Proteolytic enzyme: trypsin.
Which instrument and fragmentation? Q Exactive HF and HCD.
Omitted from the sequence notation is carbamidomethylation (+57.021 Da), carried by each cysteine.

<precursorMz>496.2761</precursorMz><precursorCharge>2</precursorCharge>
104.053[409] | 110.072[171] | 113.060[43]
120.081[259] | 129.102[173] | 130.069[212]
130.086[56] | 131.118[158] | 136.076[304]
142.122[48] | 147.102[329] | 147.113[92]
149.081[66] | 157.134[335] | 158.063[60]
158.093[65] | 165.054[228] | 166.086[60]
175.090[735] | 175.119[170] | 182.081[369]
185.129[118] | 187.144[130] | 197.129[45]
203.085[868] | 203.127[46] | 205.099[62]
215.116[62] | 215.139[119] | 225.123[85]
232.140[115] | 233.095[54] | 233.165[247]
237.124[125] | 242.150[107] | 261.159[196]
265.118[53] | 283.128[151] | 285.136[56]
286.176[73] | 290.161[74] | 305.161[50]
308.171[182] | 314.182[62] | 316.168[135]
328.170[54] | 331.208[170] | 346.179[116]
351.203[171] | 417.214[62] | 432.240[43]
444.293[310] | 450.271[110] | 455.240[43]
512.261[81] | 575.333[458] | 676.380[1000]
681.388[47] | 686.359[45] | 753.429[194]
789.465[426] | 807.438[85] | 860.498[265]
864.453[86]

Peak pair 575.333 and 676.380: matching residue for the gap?
With a residue mass of 101.048, threonine (T) matches the gap of 101.047.

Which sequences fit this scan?
MAITMLVGR
How sure: 99%

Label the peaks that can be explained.
104.053 M immonium, 157.134 int AI-CO, 158.093 y1-NH3, 175.090 a2, 175.119 y1, 185.129 int AI, 187.144 int IT-CO, 197.129 int IT-H2O, 203.085 b2, 205.099 int TM-CO, 215.116 y2-NH3, 215.139 int IT, 232.140 y2, 233.095 int TM, 286.176 int AIT, 314.182 y3-NH3, 316.168 b3, 328.170 int ITM-H2O, 331.208 y3, 346.179 int ITM, 417.214 b4, 444.293 y4, 575.333 y5, 676.380 y6, 789.465 y7, 860.498 y8

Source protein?
EF-hand domain-containing protein (CHLRE_16g652400v5, A0A2K3CSY2), residues 2201 to 2209.

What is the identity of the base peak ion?
The m/z 676.380 peak is y6, meaning the last 6 residues (TMLVGR), charge 1+.

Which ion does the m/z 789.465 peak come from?
m/z 789.465 corresponds to y7, i.e. the last 7 residues (ITMLVGR), charge 1+.